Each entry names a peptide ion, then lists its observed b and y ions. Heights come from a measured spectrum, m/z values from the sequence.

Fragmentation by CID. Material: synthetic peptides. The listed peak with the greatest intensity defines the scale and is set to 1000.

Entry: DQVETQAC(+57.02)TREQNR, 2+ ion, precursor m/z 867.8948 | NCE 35
1560.671 <40> b13
1446.628 <20> b12
1318.569 <50> b11
1189.527 <20> b10
810.381 <1000> y13^2
803.412 <20> y6
780.839 <10> b13^2
772.347 <20> b7
746.352 <30> y12^2
723.818 <20> b12^2
701.310 <20> b6
696.818 <30> y11^2
632.297 <190> y10^2
581.773 <20> y9^2
573.251 <10> b5
546.263 <40> y4
417.220 <40> y3
343.161 <10> b3

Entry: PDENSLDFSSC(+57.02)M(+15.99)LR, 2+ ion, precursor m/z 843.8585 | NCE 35
1589.657 <30> y13
1512.598 <70> b13
1474.630 <60> y12
1399.514 <20> b12
1345.588 <130> y11
1252.479 <20> b11
1231.545 <190> y10
1144.513 <350> y9
1092.448 <30> b10
1031.428 <1000> y8
1005.416 <100> b9
918.384 <210> b8
916.402 <930> y7
795.332 <30> y13^2
771.316 <610> b7
769.333 <910> y6
737.819 <100> y12^2
682.301 <390> y5
673.297 <50> y11^2
656.289 <150> b6
616.276 <40> y10^2
595.269 <150> y4
572.760 <10> y9^2
543.205 <70> b5
516.218 <10> y8^2
458.704 <20> y7^2
456.173 <200> b4
435.238 <50> y3
342.130 <110> b3
288.203 <20> y2

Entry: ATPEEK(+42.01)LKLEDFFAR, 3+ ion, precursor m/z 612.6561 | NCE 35
897.446 <42> y7
832.438 <1000> y13^2
784.362 <83> y6
655.320 <42> y5
470.261 <42> b8^2

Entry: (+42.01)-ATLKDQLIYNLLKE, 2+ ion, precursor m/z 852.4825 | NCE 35
1489.862 <20> y12
1428.810 <370> b12
1376.778 <260> y11
1315.726 <350> b11
1248.683 <860> y10
1202.642 <300> b10
1133.656 <280> y9
1088.599 <190> b9
1005.598 <220> y8
925.535 <520> b8
892.514 <420> y7
812.451 <500> b7
795.959 <260> y13^2
779.430 <940> y6
778.956 <30> b13^2
745.435 <160> y12^2
714.909 <20> b12^2
699.367 <280> b6
688.893 <220> y11^2
658.366 <1000> b11^2
616.366 <350> y5
601.824 <90> b10^2
571.309 <270> b5
567.332 <10> y9^2
544.803 <80> b9^2
503.303 <20> y8^2
502.324 <110> y4
463.271 <60> b8^2
456.282 <10> b4
406.729 <20> b7^2
389.239 <200> y3
328.187 <100> b3
276.155 <250> y2